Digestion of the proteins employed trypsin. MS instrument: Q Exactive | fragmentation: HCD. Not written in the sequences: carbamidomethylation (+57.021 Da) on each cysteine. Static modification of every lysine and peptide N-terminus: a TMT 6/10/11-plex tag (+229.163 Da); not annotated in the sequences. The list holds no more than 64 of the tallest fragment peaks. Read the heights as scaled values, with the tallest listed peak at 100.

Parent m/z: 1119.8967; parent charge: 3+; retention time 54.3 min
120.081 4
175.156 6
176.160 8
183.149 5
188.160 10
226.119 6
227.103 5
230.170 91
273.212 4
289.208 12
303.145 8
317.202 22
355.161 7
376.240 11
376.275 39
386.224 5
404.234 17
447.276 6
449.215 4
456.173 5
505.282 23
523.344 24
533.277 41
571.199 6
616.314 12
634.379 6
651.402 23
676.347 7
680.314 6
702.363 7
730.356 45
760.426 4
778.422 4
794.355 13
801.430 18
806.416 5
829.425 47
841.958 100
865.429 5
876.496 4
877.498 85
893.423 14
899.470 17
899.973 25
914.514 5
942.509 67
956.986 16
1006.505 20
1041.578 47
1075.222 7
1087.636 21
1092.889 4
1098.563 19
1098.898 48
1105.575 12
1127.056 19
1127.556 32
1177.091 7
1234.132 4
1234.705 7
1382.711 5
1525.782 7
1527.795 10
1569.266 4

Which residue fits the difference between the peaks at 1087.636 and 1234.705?
The residue mass of phenylalanine (F) is 147.068, which matches the gap of 147.069.

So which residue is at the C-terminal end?
Lysine (K).

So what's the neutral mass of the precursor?
Computed: 3356.668 Da. Method: (m/z − 1.00728) × 3.

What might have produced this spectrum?
SSEM[+15.9949]NVLVPQDDDYREFPIPEQFK
P(correct): 99%

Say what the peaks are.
[(841.958, "y11^2"), (230.170, "cleaved tag"), (877.498, "y5"), (942.509, "b7-CH4SO"), (1098.898, "p-CH4SO^3 iso1"), (1041.578, "b8-CH4SO"), (829.425, "b6-CH4SO"), (730.356, "b5-CH4SO"), (533.277, "b3"), (376.275, "y1"), (1127.556, "y16^2 iso1"), (899.973, "y12^2 iso1"), (523.344, "y2"), (651.402, "y3"), (505.282, "a3"), (317.202, "b1"), (1087.636, "y7"), (1006.505, "b7"), (1127.056, "y16^2"), (1098.563, "p-CH4SO^3"), (404.234, "b2"), (899.470, "y12^2"), (956.986, "y13^2"), (893.423, "b6"), (794.355, "b5"), (289.208, "a1"), (616.314, "b4-CH4SO"), (1105.575, "b8"), (376.240, "a2"), (1234.705, "y8"), (355.161, "int. PEQ"), (680.314, "b4"), (634.379, "y3-NH3"), (571.199, "int. PQDDD"), (226.119, "int. PQ"), (865.429, "a6"), (456.173, "int. PQDD"), (227.103, "int. PE"), (386.224, "b2-H2O"), (449.215, "int. YRE"), (760.426, "y10^2"), (120.081, "F immonium")]

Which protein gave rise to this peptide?
Adenylyl cyclase-associated protein 2 (Cap2, Q9CYT6), residues 436 to 459.

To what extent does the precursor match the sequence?
Calculation gives m/z 1119.8953, hence an error of +1.3 ppm.

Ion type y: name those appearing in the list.
y1, y2, y3, y5, y7, y8, y10, y11, y12, y13 and y16.

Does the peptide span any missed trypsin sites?
1, namely after R15.